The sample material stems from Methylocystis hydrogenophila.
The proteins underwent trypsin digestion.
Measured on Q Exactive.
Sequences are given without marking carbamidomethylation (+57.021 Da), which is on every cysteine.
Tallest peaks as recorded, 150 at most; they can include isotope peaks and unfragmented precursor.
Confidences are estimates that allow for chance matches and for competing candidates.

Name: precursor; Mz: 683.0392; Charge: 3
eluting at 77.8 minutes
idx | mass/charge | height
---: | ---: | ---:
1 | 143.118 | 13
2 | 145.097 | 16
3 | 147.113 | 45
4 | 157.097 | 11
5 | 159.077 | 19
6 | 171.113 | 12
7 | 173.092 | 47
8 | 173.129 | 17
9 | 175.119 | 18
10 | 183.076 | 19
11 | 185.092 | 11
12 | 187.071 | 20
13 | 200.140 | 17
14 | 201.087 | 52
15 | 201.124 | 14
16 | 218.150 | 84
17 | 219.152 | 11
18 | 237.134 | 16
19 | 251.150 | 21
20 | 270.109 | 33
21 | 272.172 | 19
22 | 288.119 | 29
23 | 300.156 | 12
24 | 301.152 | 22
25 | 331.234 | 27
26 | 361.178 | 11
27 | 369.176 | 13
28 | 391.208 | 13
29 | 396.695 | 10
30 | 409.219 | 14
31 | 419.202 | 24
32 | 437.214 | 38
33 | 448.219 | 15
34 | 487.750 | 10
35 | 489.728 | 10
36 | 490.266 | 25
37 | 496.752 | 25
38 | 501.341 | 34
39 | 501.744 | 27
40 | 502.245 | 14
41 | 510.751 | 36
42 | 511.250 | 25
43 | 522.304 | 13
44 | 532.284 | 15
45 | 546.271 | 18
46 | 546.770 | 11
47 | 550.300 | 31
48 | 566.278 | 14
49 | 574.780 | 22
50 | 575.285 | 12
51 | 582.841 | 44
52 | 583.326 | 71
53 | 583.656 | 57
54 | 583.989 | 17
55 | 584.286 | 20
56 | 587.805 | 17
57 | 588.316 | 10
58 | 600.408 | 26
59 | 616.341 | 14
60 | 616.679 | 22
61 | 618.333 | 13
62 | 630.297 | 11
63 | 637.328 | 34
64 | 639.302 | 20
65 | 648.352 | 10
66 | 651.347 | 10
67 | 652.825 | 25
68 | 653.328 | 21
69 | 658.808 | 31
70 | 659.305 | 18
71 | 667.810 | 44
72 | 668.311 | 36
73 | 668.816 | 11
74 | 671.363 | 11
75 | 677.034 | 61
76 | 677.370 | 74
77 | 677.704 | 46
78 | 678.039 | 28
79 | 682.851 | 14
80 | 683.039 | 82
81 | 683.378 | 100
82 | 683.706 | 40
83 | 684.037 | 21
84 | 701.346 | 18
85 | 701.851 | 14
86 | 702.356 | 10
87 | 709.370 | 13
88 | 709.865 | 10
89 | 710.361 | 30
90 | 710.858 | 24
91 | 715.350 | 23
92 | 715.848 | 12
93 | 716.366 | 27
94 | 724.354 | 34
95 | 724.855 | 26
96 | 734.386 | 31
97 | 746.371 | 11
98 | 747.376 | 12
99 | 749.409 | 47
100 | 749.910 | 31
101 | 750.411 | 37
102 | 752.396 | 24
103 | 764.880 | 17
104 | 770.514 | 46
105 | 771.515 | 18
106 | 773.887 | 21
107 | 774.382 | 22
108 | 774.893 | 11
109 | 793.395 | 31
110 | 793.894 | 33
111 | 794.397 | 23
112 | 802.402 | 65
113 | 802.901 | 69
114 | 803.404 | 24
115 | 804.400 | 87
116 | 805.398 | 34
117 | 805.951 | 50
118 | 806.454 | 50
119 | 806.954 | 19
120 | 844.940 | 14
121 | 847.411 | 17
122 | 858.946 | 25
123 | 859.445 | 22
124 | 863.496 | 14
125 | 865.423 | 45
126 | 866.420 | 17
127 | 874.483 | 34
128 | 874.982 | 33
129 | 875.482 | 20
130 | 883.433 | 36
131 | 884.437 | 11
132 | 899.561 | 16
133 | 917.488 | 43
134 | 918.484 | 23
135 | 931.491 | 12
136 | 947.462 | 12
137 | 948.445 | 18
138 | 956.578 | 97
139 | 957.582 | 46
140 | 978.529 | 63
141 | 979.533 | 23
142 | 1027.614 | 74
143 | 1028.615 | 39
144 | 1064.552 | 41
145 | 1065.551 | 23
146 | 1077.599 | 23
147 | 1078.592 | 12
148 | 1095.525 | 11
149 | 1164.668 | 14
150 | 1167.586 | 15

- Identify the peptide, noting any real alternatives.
  EAVHLTTMHAGEGLVGLIAK
Reliability: confident
Other contenders: none close

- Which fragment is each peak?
  int. AV-CO 143.118
y1 147.113
int. VG 157.097
int. GE-CO 159.077
int. AV 171.113
a2 173.092
b2-H2O 183.076
int. GE 187.071
y2-H2O 200.140
b2 201.087
y2-NH3 201.124
y2 218.150
y2 M+1 219.152
int. VH 237.134
int. HL 251.150
b3 300.156
y3 331.234
a4 409.219
b4-H2O 419.202
b4 437.214
y5 501.341
b9-H2O^2+ 501.744
b9-H2O^2+ M+1 502.245
b9^2+ 510.751
b9^2+ M+1 511.250
a5 522.304
b5-H2O 532.284
b10^2+ 546.271
b10^2+ M+1 546.770
b5 550.300
b11^2+ 574.780
b11^2+ M+1 575.285
y12^2+ 582.841
y17^3+ 583.326
y17^3+ M+1 583.656
y17^3+ M+2 583.989
y6 600.408
y18^3+ 616.341
y18^3+ M+1 616.679
b12-H2O^2+ 630.297
b12^2+ 639.302
b6 651.347
b13-H2O^2+ 658.808
b13-H2O^2+ M+1 659.305
b13^2+ 667.810
b13^2+ M+1 668.311
b13^2+ M+2 668.816
precursor-H2O^3+ 677.034
precursor-H2O^3+ M+1 677.370
precursor-H2O^3+ M+2 677.704
precursor-H2O^3+ M+3 678.039
precursor^3+ 683.039
precursor^3+ M+1 683.378
b14-H2O^2+ 715.350
b14-H2O^2+ M+1 715.848
b14^2+ 724.354
b14^2+ M+1 724.855
b7-H2O 734.386
y15^2+ 749.409
y15^2+ M+1 749.910
y15^2+ M+2 750.411
b7 752.396
b15-H2O^2+ 764.880
y8 770.514
y8 M+1 771.515
b15^2+ 773.887
b15^2+ M+1 774.382
b16-H2O^2+ 793.395
b16-H2O^2+ M+1 793.894
b16-H2O^2+ M+2 794.397
b16^2+ 802.402
b16^2+ M+1 802.901
b16^2+ M+2 803.404
y16^2+ 805.951
y16^2+ M+1 806.454
y16^2+ M+2 806.954
b17^2+ 858.946
b17^2+ M+1 859.445
b8-H2O 865.423
b8-H2O M+1 866.420
y17^2+ 874.483
y17^2+ M+1 874.982
y17^2+ M+2 875.482
b8 883.433
b8 M+1 884.437
y9 899.561
y10 956.578
y10 M+1 957.582
y11 1027.614
y11 M+1 1028.615
y12 1164.668